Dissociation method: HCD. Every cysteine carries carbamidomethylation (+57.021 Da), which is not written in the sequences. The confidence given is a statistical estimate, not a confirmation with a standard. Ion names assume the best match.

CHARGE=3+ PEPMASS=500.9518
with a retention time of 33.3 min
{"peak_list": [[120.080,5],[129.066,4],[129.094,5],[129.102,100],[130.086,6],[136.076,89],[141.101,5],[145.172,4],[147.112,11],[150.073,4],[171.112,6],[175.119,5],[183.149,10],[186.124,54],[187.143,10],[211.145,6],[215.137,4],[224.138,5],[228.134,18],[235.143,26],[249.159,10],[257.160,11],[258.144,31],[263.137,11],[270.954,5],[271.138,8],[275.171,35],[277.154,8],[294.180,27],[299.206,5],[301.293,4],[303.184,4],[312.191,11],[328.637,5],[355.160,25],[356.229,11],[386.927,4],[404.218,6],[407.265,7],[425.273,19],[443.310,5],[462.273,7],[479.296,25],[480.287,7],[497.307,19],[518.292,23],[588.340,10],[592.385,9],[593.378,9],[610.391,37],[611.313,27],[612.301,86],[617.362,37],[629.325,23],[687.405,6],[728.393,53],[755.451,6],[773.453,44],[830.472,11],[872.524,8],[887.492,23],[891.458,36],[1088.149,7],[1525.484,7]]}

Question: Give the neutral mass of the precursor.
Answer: Subtract 1.00728 from the m/z and multiply the result by 3: 1499.834 Da.

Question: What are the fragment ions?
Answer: 147.112 y1+, 275.171 y2+, 404.218 y3+, 629.325 y5+, 728.393 y6+, 891.458 y7+, 186.124 b2+, 497.307 b5+, 249.159 b5++, 610.391 b6+, 773.453 b7+, 872.524 b8+, 129.102 y1-H2O+, 130.086 y1-NH3+, 257.160 y2-H2O+, 258.144 y2-NH3+, 611.313 y5-H2O+, 612.301 y5-NH3+, 479.296 b5-H2O+, 480.287 b5-NH3+, 592.385 b6-H2O+, 755.451 b7-H2O+, 183.149 int. PL-CO, 187.143 int. LT-CO, 211.145 int. PL, 215.137 int. LT, 228.134 int. VQ, 235.143 int. YV-CO, 263.137 int. YV, 277.154 int. IY, 294.180 int. PLT-H2O, 312.191 int. PLT, 355.160 int. QPE, 425.273 int. PLTI, 588.340 int. PLTIY, 687.405 int. PLTIYV, 136.076 imm. Y

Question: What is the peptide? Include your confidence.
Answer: GKPLTIYVQPEQK [0.99]

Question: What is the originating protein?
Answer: Glutamyl aminopeptidase (ENPEP, Q07075), residues 304 to 316.

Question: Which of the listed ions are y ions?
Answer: y1, y2, y3, y5, y6 and y7.

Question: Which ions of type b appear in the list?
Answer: b2, b5, b6, b7 and b8.